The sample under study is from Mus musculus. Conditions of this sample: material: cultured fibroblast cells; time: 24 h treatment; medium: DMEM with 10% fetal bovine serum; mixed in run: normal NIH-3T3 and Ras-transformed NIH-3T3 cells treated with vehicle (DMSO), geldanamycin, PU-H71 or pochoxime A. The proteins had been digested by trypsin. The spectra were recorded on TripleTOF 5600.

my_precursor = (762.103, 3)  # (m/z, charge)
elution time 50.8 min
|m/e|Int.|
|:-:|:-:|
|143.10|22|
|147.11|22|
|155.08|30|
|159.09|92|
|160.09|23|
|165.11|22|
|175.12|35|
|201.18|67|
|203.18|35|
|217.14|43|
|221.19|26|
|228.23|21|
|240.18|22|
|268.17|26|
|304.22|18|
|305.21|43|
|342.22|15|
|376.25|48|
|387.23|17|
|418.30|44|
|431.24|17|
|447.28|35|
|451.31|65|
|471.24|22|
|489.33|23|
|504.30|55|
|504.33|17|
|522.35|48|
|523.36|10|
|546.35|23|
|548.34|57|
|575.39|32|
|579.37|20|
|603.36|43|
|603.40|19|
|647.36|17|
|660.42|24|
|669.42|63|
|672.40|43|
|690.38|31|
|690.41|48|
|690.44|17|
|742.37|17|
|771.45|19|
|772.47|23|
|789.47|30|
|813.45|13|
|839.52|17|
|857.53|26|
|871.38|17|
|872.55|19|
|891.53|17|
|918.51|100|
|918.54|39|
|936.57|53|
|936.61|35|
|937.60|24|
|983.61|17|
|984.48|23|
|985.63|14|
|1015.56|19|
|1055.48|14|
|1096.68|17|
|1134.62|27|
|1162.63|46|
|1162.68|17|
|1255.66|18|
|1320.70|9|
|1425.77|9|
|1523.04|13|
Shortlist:
- [+304.2054]-AAGVSVEPFWPGLFAK[+304.2054] | 99%
PTMs: an iTRAQ 8-plex tag on the N-terminus and an iTRAQ 8-plex tag on K16 | Elemental formula: C96[13C]14H166N24[15N]2O26 | Intensity explained: 43% | Cleavages seen: 14 of 15 | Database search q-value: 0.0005 | Source protein: Large ribosomal subunit protein P1 (Rplp1, P47955) | Position in protein: 34-49 | Organism: Mus musculus | Measured neutral mass: 2283.287 Da | Residues the ladder does not order: G12-L13
Annotated peaks: 159.09: imm W; 268.17: internal PGL; 305.21: tag ion; 376.25: b1; 447.28: b2; 451.31: y1; 504.30: b3; 522.35: y2; 603.36: b4; 669.42: y3; 672.40: b5-18; 690.41: b5; 771.45: b6-18; 789.47: b6; 839.52: y5; 918.51: b7; 936.57: y6; 1015.56: b8; 1162.63: b9